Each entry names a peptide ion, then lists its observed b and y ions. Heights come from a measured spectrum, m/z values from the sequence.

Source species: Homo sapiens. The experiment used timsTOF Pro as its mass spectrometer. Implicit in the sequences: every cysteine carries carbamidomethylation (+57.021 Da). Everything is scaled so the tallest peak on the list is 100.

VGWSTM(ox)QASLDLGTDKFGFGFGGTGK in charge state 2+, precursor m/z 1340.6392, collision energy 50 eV
<peaks>
419.225 | 77 (y5+)
623.315 | 57 (y7+)
827.405 | 88 (y9+)
877.387 | 57 (b8+)
1102.568 | 78 (y11+)
1192.530 | 48 (b11+)
1217.595 | 15 (y12+)
1318.643 | 100 (y13+)
</peaks>

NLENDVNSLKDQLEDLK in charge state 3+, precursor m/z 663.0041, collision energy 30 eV
<peaks>
260.197 | 79 (y2+)
357.177 | 75 (b3+)
375.224 | 83 (y3+)
504.266 | 43 (y4+)
586.247 | 60 (b5+)
617.350 | 48 (y5+)
651.849 | 91 (y11++)
685.831 | 32 (b12++)
701.383 | 49 (y12++)
745.409 | 28 (y6+)
758.896 | 56 (y13++)
815.918 | 44 (y14++)
860.436 | 100 (y7+)
880.439 | 86 (y15++)
886.390 | 78 (b8+)
920.950 | 47 (b16++)
936.981 | 70 (y16++)
988.531 | 63 (y8+)
1188.647 | 67 (y10+)
</peaks>

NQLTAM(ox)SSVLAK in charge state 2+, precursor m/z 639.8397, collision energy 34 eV
<peaks>
218.150 | 43 (y2+)
243.109 | 45 (b2+)
331.234 | 29 (y3+)
356.193 | 85 (b3+)
430.302 | 81 (y4+)
457.241 | 46 (b4+)
517.334 | 11 (y5+)
604.366 | 97 (y6+)
751.402 | 72 (y7+)
762.345 | 57 (b7+)
822.439 | 53 (y8+)
849.377 | 10 (b8+)
923.487 | 100 (y9+)
948.445 | 22 (b9+)
1036.571 | 78 (y10+)
</peaks>

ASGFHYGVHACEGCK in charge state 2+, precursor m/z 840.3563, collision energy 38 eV
<peaks>
307.143 | 65 (y2+)
364.165 | 10 (y3+)
493.208 | 79 (y4+)
500.225 | 25 (b5+)
653.238 | 23 (y5+)
663.289 | 100 (b6+)
720.310 | 30 (b7+)
724.275 | 31 (y6+)
819.378 | 12 (b8+)
861.334 | 57 (y7+)
956.437 | 44 (b9+)
1017.424 | 63 (y9+)
1180.487 | 26 (y10+)
1187.505 | 50 (b11+)
1316.548 | 32 (b12+)
1317.546 | 23 (y11+)
</peaks>

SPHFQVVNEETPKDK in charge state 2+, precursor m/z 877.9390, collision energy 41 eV
<peaks>
487.287 | 50 (y4+)
597.278 | 61 (b5+)
696.346 | 98 (b6+)
717.378 | 45 (y6+)
795.415 | 82 (b7+)
846.420 | 17 (y7+)
960.463 | 65 (y8+)
1167.543 | 100 (b10+)
</peaks>

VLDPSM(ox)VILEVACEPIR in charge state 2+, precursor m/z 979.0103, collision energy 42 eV
<peaks>
328.187 | 29 (b3+)
385.256 | 55 (y3+)
425.239 | 11 (b4+)
512.271 | 24 (b5+)
514.298 | 22 (y4+)
659.307 | 60 (b6+)
674.329 | 58 (y5+)
745.366 | 100 (y6+)
758.375 | 51 (b7+)
844.435 | 55 (y7+)
871.459 | 56 (b8+)
973.477 | 48 (y8+)
984.543 | 58 (b9+)
1086.561 | 63 (y9+)
1113.586 | 56 (b10+)
1199.645 | 40 (y10+)
1212.654 | 41 (b11+)
1298.714 | 27 (y11+)
1445.749 | 27 (y12+)
</peaks>

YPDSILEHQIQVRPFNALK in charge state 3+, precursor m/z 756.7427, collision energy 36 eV
<peaks>
260.197 | 55 (y2+)
261.123 | 42 (b2+)
331.234 | 60 (y3+)
376.150 | 35 (b3+)
445.277 | 25 (y4+)
463.182 | 29 (b4+)
536.817 | 56 (y9++)
542.259 | 46 (b9++)
576.266 | 33 (b5+)
593.359 | 33 (y10++)
598.801 | 42 (b10++)
657.388 | 49 (y11++)
662.830 | 31 (b11++)
689.350 | 25 (b6+)
689.398 | 7 (y6+)
712.364 | 26 (b12++)
725.917 | 36 (y12++)
790.415 | 42 (b13++)
790.439 | 100 (y13++)
818.393 | 17 (b7+)
845.499 | 7 (y7+)
846.981 | 32 (y14++)
903.523 | 28 (y15++)
912.476 | 68 (b15++)
944.568 | 51 (y8+)
947.039 | 48 (y16++)
955.452 | 24 (b8+)
969.497 | 35 (b16++)
1004.552 | 36 (y17++)
1005.016 | 64 (b17++)
1053.079 | 98 (y18++)
1061.558 | 58 (b18++)
1072.626 | 34 (y9+)
1083.510 | 37 (b9+)
1185.710 | 38 (y10+)
1196.595 | 25 (b10+)
1313.769 | 9 (y11+)
1450.828 | 7 (y12+)
</peaks>

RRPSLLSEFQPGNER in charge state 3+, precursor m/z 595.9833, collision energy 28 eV
<peaks>
286.643 | 40 (y5++)
362.235 | 73 (b6++)
405.751 | 52 (b7++)
418.204 | 48 (y3+)
470.272 | 75 (b8++)
475.226 | 44 (y4+)
543.806 | 52 (b9++)
572.279 | 100 (y5+)
607.836 | 86 (b10++)
656.362 | 25 (b11++)
700.337 | 10 (y6+)
723.462 | 36 (b6+)
847.406 | 29 (y7+)
939.537 | 29 (b8+)
976.448 | 49 (y8+)
1063.480 | 8 (y9+)
1176.564 | 19 (y10+)
1214.664 | 17 (b10+)
</peaks>

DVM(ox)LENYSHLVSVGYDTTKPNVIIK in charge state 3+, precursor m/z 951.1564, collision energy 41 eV
<peaks>
362.138 | 53 (b3+)
373.281 | 48 (y3+)
475.222 | 28 (b4+)
507.321 | 90 (y9++)
604.265 | 49 (b5+)
674.877 | 90 (y12++)
683.445 | 14 (y6+)
811.540 | 15 (y7+)
881.371 | 30 (b7+)
912.588 | 40 (y8+)
942.533 | 53 (y17++)
986.049 | 63 (y18++)
1013.635 | 28 (y9+)
1067.581 | 100 (y19++)
1124.602 | 62 (y20++)
1189.124 | 57 (y21++)
1245.666 | 83 (y22++)
1503.715 | 47 (b13+)
</peaks>

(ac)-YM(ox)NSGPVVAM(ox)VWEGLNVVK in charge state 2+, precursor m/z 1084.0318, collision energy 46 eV
<peaks>
246.181 | 33 (y2+)
345.250 | 54 (y3+)
353.117 | 100 (b2+)
459.293 | 42 (y4+)
467.159 | 41 (b3+)
554.192 | 95 (b4+)
572.377 | 53 (y5+)
611.213 | 65 (b5+)
629.398 | 43 (y6+)
708.266 | 39 (b6+)
758.441 | 37 (y7+)
807.334 | 24 (b7+)
906.403 | 41 (b8+)
944.520 | 9 (y8+)
977.440 | 47 (b9+)
1043.588 | 47 (y9+)
1190.624 | 36 (y10+)
1261.661 | 39 (y11+)
1360.729 | 31 (y12+)
1556.850 | 21 (y14+)
</peaks>

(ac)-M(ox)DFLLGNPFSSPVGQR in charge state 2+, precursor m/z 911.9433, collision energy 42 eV
<peaks>
190.053 | 8 (b1+)
303.178 | 13 (y2+)
305.080 | 36 (b2+)
360.199 | 22 (y3+)
452.149 | 100 (b3+)
459.267 | 5 (y4+)
556.320 | 20 (y5+)
565.233 | 60 (b4+)
643.352 | 18 (y6+)
678.317 | 29 (b5+)
730.384 | 6 (y7+)
735.338 | 13 (b6+)
849.381 | 8 (b7+)
877.453 | 7 (y8+)
946.434 | 2 (b8+)
974.505 | 38 (y9+)
1088.548 | 9 (y10+)
1093.502 | 9 (b9+)
1145.570 | 13 (y11+)
1258.654 | 9 (y12+)
1371.738 | 3 (y13+)
1633.833 | 2 (y15+)
</peaks>

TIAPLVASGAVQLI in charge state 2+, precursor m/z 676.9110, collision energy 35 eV
<peaks>
215.139 | 48 (b2+)
245.186 | 69 (y2+)
286.176 | 100 (b3+)
373.245 | 30 (y3+)
383.229 | 32 (b4+)
472.313 | 24 (y4+)
496.313 | 40 (b5+)
595.381 | 50 (b6+)
666.419 | 66 (b7+)
753.451 | 14 (b8+)
758.441 | 26 (y8+)
810.472 | 50 (b9+)
881.509 | 36 (b10+)
980.578 | 23 (b11+)
1067.646 | 17 (y11+)
1108.636 | 7 (b12+)
</peaks>

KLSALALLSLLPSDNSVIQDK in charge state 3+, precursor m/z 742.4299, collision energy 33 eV
<peaks>
262.140 | 25 (y2+)
390.198 | 4 (y3+)
400.255 | 4 (b4+)
405.776 | 18 (b8++)
449.292 | 20 (b9++)
503.282 | 22 (y4+)
505.834 | 7 (b10++)
513.340 | 32 (b5+)
551.772 | 100 (y10++)
562.376 | 19 (b11++)
584.377 | 18 (b6+)
602.351 | 17 (y5+)
608.314 | 24 (y11++)
689.383 | 17 (y6+)
697.461 | 40 (b7+)
803.426 | 10 (y7+)
810.545 | 24 (b8+)
897.577 | 26 (b9+)
918.453 | 9 (y8+)
1005.485 | 12 (y9+)
1010.661 | 29 (b10+)
1102.537 | 49 (y10+)
1123.745 | 30 (b11+)
1215.622 | 19 (y11+)
</peaks>

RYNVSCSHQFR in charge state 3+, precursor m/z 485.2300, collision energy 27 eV
<peaks>
294.156 | 33 (y4++)
310.661 | 11 (b5++)
320.172 | 23 (b2+)
322.187 | 34 (y2+)
337.672 | 16 (y5++)
417.687 | 25 (y6++)
434.215 | 100 (b3+)
450.246 | 37 (y3+)
461.203 | 11 (y7++)
502.722 | 11 (b8++)
510.738 | 10 (y8++)
533.283 | 58 (b4+)
566.751 | 9 (b9++)
587.305 | 45 (y4+)
620.315 | 53 (b5+)
640.285 | 8 (b10++)
674.337 | 50 (y5+)
780.346 | 16 (b6+)
834.368 | 14 (y6+)
867.378 | 12 (b7+)
921.400 | 19 (y7+)
1004.437 | 8 (b8+)
1134.511 | 6 (y9+)
</peaks>